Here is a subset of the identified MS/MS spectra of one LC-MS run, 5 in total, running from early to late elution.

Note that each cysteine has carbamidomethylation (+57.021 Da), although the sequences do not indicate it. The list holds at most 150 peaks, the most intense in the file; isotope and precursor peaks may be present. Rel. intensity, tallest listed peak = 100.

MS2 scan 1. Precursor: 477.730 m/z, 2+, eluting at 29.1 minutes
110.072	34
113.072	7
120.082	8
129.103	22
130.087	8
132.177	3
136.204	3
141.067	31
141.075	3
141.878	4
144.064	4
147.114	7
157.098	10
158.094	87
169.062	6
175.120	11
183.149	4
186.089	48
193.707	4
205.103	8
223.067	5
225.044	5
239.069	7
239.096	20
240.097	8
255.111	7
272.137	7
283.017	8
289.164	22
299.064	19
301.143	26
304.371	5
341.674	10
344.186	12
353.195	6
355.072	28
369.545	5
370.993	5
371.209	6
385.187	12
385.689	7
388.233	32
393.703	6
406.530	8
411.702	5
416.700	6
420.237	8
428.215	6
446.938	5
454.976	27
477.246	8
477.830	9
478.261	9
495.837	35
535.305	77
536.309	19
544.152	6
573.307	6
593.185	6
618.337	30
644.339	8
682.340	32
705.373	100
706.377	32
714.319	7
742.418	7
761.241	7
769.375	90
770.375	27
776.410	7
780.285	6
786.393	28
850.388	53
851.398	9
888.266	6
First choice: NASM[Oxidation]FVNR (very high, 99%)
PTMs: oxidation on M4 | Calculated monoisotopic mass: 953.4389 Da | Residues whose order the peaks leave open: N1-A2
Annotation: 705.373: y6-64, 769.375: y6, 158.094: a2, 535.305: y4, 186.089: b2, 388.233: y3, 682.340: y5, 706.377: y6-64 13C, 618.337: y5-64, 770.375: y6 13C, 289.164: y2, 536.309: y4 13C, 385.187: y6^2+, 175.120: y1, 341.674: y5^2+, 120.082: F immonium, 776.410: y7-64, 255.111: b3-18, 385.689: y6^2+ 13C, 272.137: y2-17, 371.209: y3-17, 169.062: b2-17, 411.702: y7-18^2+

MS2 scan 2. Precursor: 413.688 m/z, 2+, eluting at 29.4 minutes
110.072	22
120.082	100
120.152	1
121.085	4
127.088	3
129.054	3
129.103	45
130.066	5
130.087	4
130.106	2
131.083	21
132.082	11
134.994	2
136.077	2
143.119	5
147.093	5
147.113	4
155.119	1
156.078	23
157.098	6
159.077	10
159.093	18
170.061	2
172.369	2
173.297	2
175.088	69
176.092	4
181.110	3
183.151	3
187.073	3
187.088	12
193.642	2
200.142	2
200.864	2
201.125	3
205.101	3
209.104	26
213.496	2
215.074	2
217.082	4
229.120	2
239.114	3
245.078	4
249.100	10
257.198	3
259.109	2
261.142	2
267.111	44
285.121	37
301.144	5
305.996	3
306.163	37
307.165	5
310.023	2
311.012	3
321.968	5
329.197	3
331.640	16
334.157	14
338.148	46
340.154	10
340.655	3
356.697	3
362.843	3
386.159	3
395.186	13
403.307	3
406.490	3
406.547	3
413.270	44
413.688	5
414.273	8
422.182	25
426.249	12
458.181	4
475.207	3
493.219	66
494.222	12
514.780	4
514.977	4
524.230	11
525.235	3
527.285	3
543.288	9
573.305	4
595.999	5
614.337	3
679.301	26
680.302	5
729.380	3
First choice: FWAHEH (high, 95%)
PTMs: none | Calculated monoisotopic mass: 825.3558 Da | Residues whose order the peaks leave open: none
Annotation: 120.082: F immonium, 493.219: y4, 338.148: int AHE, 267.111: y2-18, 306.163: a2, 285.121: y2, 679.301: y5, 209.104: int AH, 422.182: y3, 156.078: y1, 110.072: H immonium, 159.093: W immonium, 334.157: b2, 395.186: int WAH, 494.222: y4 13C, 524.230: int WAHE, 340.154: y5^2+, 413.688: parent^2+, 680.302: y5 13C, 307.165: a2 13C, 121.085: F immonium 13C, 525.235: int WAHE 13C, 475.207: y4-18, 181.110: int AH-28, 340.655: y5^2+ 13C

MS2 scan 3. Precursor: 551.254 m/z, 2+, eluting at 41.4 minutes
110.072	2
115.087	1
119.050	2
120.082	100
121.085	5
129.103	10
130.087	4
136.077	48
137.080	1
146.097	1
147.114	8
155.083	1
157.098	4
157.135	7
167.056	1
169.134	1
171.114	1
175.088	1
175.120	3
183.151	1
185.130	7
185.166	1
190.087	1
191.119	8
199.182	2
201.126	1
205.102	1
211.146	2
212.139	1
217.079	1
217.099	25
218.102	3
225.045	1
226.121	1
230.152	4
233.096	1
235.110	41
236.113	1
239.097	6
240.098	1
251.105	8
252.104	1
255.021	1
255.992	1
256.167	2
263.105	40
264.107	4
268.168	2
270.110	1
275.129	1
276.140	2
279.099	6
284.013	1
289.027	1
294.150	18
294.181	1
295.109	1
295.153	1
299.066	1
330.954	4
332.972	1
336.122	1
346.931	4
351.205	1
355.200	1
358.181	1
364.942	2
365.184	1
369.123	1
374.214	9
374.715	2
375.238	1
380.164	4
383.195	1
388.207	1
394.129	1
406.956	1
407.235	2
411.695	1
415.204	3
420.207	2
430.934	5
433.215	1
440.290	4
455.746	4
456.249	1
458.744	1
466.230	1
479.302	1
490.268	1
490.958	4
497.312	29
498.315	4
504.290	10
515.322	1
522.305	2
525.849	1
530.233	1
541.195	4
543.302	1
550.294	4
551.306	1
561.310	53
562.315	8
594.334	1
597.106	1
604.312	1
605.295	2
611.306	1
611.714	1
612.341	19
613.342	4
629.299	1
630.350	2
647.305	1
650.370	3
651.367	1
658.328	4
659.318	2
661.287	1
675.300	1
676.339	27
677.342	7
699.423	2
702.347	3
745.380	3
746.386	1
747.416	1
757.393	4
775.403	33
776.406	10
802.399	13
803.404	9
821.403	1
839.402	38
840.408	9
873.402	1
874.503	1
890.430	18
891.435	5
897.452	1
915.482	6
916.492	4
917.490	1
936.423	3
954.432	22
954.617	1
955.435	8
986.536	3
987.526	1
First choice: FDYDGPLM[Oxidation]K (very high, 99%)
PTMs: oxidation on M8 | Calculated monoisotopic mass: 1100.4848 Da | Residues whose order the peaks leave open: none
Annotation: 120.082: F immonium, 561.310: y5, 136.077: Y immonium, 235.110: a2, 263.105: b2, 839.402: y7, 775.403: y7-64, 497.312: y5-64, 676.339: y6, 954.432: y8, 612.341: y6-64, 294.150: y2, 890.430: y8-64, 129.103: y1-18, 776.406: y7-64 13C, 504.290: y4, 840.408: y7 13C, 955.435: y8 13C, 562.315: y5 13C, 147.114: y1, 251.105: int DY-28, 677.342: y6 13C, 279.099: int DY, 121.085: F immonium 13C, 891.435: y8-64 13C, 613.342: y6-64 13C, 440.290: y4-64, 658.328: y6-18, 498.315: y5-64 13C, 541.195: b4, 130.087: y1-17, 230.152: y2-64, 264.107: b2 13C, 936.423: y8-18, 415.204: int GPLM[Oxidation], 407.235: y3, 276.140: y2-18, 659.318: y6-17, 420.207: y7^2+, 268.168: int GPL, 211.146: int PL, 137.080: Y immonium 13C, 383.195: int DGPL, 183.151: int PL-28, 336.122: int YDG, 236.113: a2 13C, 394.129: int DYD, 155.083: int GP, 358.181: int PLM[Oxidation], 270.110: int DGP, 388.207: y7-64^2+, 411.695: y7-17^2+, 295.153: y2 13C

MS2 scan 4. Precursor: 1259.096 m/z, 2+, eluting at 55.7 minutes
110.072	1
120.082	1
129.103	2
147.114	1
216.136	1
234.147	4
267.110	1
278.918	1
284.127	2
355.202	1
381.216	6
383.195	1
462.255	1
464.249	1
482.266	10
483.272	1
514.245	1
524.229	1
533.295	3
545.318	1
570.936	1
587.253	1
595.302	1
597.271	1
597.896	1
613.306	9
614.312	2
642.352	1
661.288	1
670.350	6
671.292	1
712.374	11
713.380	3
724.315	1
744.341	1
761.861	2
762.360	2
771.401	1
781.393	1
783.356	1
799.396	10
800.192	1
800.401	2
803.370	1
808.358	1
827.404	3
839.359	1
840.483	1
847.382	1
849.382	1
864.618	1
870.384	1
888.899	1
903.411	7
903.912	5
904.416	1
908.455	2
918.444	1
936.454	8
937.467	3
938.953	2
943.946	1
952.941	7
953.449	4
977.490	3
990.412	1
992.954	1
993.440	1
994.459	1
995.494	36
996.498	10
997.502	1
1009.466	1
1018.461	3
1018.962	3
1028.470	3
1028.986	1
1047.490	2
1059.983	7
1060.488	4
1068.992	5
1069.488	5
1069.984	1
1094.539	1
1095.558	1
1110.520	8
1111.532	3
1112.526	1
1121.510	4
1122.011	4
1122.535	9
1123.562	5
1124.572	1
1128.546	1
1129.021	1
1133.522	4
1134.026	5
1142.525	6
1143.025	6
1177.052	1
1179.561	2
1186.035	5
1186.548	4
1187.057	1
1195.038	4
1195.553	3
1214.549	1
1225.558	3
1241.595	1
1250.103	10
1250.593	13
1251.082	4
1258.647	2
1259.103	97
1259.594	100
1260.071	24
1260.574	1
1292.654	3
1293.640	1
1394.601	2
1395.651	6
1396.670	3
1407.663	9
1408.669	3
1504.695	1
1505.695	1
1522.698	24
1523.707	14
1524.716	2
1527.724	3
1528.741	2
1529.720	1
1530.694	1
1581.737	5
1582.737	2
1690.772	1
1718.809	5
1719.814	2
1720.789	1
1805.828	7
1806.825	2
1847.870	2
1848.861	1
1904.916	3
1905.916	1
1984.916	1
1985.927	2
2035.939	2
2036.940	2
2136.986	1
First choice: KFWAHEHWGLDDPADVMTFSK (very high, 99%)
PTMs: none | Calculated monoisotopic mass: 2516.1583 Da | Residues whose order the peaks leave open: P13-A14
Annotation: 1259.594: parent^2+ 13C, 1259.103: parent^2+, 995.494: y9, 1522.698: b12, 1523.707: b12 13C, 712.374: y6, 799.396: b6, 482.266: y4, 996.498: y9 13C, 1250.103: parent-18^2+, 613.306: y5, 1122.535: b8, 1407.663: b11, 1110.520: y10, 936.454: b7, 952.941: b16^2+, 1805.828: b15, 1059.983: b18-18^2+, 903.411: b15^2+, 1395.651: y13, 381.216: y3, 1143.025: b19^2+ 13C, 1142.525: b19^2+, 670.350: b5, 1718.809: y15, 1581.737: y14, 1069.488: b18^2+ 13C, 1186.035: b20^2+, 903.912: b15^2+ 13C, 1134.026: b19-18^2+ 13C, 1068.992: b18^2+, 1195.038: y20^2+, 1133.522: b19-18^2+, 953.449: b16^2+ 13C, 1122.011: y19^2+ 13C, 1121.510: y19^2+, 234.147: y2, 1060.488: b18-18^2+ 13C, 1018.962: b17^2+ 13C, 1111.532: y10 13C, 1018.461: b17^2+, 977.490: y9-18, 827.404: y7, 533.295: b4, 1028.470: y18^2+, 1904.916: b16, 1225.558: y11, 713.380: y6 13C, 1408.669: b11 13C, 1292.654: b10, 1806.825: b15 13C, 2036.940: b17 13C, 1524.716: b12 13C2, 800.401: b6 13C, 1179.561: b9, 1719.814: y15 13C, 129.103: y1-18, 1582.737: y14 13C, 284.127: int DPA, 1847.870: y16, 908.455: a7, 614.312: y5 13C, 761.861: b12^2+, 762.360: b12^2+ 13C, 2035.939: b17, 1985.927: y17 13C, 1984.916: y17, 1177.052: b20-18^2+, 1094.539: a8, 904.416: b15^2+ 13C2, 771.401: a6, 595.302: y5-18, 1009.466: b17-18^2+, 1069.984: b18^2+ 13C2, 918.444: b7-18, 642.352: a5, 1905.916: b16 13C, 992.954: y17^2+, 524.229: int WAHE, 383.195: int PADV, 1848.861: y16 13C, 2136.986: b18, 1112.526: y10 13C2, 1504.695: b12-18, 1505.695: b12-18 13C, 997.502: y9 13C2, 1690.772: b14, 943.946: b16-18^2+, 267.110: int HE, 781.393: b6-18, 216.136: y2-18, 462.255: b3, 147.114: y1, 120.082: F immonium, 464.249: y4-18, 483.272: y4 13C, 110.072: H immonium

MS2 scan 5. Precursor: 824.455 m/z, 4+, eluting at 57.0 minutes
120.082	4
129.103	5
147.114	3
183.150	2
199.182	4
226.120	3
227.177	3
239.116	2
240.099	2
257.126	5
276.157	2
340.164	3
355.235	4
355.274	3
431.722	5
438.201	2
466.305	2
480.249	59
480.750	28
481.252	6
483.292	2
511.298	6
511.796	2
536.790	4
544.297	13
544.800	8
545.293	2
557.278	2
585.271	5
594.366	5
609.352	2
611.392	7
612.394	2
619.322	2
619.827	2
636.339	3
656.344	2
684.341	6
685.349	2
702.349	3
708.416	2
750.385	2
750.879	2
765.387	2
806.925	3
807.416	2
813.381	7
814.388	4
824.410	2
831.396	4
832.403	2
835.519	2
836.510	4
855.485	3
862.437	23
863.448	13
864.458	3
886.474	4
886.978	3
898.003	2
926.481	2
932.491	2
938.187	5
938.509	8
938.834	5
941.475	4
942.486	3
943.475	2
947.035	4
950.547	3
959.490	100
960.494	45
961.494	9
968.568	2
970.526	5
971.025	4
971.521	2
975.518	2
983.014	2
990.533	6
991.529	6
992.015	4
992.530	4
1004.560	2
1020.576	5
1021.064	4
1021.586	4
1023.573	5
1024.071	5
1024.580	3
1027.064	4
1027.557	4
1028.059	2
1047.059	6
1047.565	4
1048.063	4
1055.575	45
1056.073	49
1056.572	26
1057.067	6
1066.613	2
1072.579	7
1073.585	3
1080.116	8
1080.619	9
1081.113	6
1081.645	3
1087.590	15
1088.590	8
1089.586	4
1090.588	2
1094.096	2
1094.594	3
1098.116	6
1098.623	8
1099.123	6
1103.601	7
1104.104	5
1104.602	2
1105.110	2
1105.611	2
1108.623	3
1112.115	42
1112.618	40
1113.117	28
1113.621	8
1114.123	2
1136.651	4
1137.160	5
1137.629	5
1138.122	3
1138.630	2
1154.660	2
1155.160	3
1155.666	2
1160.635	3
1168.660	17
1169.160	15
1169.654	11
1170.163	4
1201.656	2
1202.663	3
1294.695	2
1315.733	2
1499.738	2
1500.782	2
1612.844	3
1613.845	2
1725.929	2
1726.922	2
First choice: KLIQQPQNASM[Oxidation]FVNRPALGILPPENFVEK (very high, 99%)
PTMs: oxidation on M11 | Calculated monoisotopic mass: 3293.7595 Da | Residues whose order the peaks leave open: K1-I3, P6-Q7, V13-R15, P16-A17, N25-V27
Annotation: 959.490: y8, 480.249: y8^2+, 1056.073: b19^2+ 13C, 960.494: y8 13C, 1055.575: b19^2+, 1112.115: b20^2+, 1112.618: b20^2+ 13C, 480.750: y8^2+ 13C, 1113.117: b20^2+ 13C2, 1056.572: b19^2+ 13C2, 862.437: y7, 1168.660: b21^2+, 1169.160: b21^2+ 13C, 863.448: y7 13C, 1169.654: b21^2+ 13C2, 961.494: y8 13C2, 1080.619: a10, 1113.621: b20^2+ 13C3, 1072.579: y9, 611.392: b5, 1103.601: b20-17^2+, 511.298: b9^2+, 684.341: int PPENFV, 1057.067: b19^2+ 13C3, 481.252: y8^2+ 13C2, 1047.059: b19-17^2+, 431.722: y7^2+, 970.526: b17^2+, 257.126: int QQ, 1104.104: b20-17^2+ 13C, 129.103: y1-18, 594.366: b5-17, 585.271: int PPENF, 1020.576: y18^2+, 971.025: b17^2+ 13C, 886.474: b15^2+, 1027.064: b18^2+, 941.475: y8-18, 536.790: y9^2+, 199.182: int LI-28, 947.035: y17^2+, 1170.163: b21^2+ 13C3, 355.235: int LIQ, 1047.565: b19-17^2+ 13C, 1048.063: b19-17^2+ 13C2, 836.510: b7, 120.082: F immonium, 1027.557: b18^2+ 13C, 227.177: int LI, 886.978: b15^2+ 13C, 340.164: int PQN, 226.120: int QP, 147.114: y1, 950.547: b8, 942.486: y8-18 13C, 1073.585: y9 13C, 355.274: b3, 636.339: y5, 1094.594: y19^2+ 13C, 864.458: y7 13C2, 1108.623: b10, 1094.096: y19^2+, 1104.602: b20-17^2+ 13C2, 971.521: b17^2+ 13C2, 1028.059: b18^2+ 13C2, 619.322: b11-18^2+, 1105.110: b20-17^2+ 13C3, 1004.560: b9-17, 438.201: int PPEN, 511.796: b9^2+ 13C, 765.387: y6, 619.827: b11-18^2+ 13C, 466.305: b4-17, 685.349: int PPENFV 13C, 276.157: y2, 926.481: b16-17^2+, 612.394: b5 13C

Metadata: Species sampled: Homo sapiens. Fragmentation method: HCD.